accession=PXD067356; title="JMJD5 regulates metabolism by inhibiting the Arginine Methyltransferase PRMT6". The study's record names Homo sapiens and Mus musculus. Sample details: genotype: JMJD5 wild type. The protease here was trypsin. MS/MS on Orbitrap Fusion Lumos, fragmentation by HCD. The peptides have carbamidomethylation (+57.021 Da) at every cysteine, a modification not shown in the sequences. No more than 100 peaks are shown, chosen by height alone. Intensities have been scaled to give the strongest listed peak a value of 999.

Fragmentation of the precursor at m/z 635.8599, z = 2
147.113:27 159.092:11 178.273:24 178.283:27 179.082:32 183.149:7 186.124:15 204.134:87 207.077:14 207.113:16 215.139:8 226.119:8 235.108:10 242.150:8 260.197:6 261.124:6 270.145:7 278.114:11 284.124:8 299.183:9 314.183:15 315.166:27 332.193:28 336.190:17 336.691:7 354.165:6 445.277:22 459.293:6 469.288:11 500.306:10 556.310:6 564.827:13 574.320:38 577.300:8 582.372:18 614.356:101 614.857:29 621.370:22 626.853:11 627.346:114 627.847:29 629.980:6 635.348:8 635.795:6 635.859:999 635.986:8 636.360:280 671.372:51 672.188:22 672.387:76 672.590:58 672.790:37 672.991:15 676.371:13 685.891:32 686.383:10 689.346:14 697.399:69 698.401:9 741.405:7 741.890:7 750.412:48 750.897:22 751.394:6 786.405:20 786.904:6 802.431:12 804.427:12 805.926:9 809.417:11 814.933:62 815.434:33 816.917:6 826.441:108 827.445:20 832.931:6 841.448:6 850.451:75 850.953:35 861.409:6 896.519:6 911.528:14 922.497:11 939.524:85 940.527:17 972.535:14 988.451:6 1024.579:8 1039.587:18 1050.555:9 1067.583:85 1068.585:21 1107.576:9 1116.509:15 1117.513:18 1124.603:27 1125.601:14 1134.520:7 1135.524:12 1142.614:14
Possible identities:
1) [+43.0058]-VRGIIDELQGK	moderate
Marked peaks: y1 (147.113) | y2 (204.134) | y3 (332.193) | y4 (445.277) | y5 (574.320) | y6 (689.346) | y7 (802.431) | y9 (972.535) | y10++ (564.827) | b2 (299.183) | b4 (469.288) | b5 (582.372) | b6 (697.399) | b7 (826.441) | b8 (939.524) | b9 (1067.583) | b10 (1124.603) | y2-H2O (186.124) | y3-H2O (314.183) | y3-NH3 (315.166) | y5-H2O (556.310) | b7-NH3 (809.417) | b8-NH3 (922.497) | b9-NH3 (1050.555) | b10-NH3 (1107.576) | a8 (911.528) | a9 (1039.587) | prec-H2O++ (626.853) | prec-NH3++ (627.346) | prec++ (635.859) | internal-LQ (242.150) | prec-NH3++ iso1 (627.847) | prec++ iso1 (636.360) | b6 iso1 (698.401) | b7 iso1 (827.445) | b8 iso1 (940.527) | b9 iso1 (1068.585) | b10 iso1 (1125.601)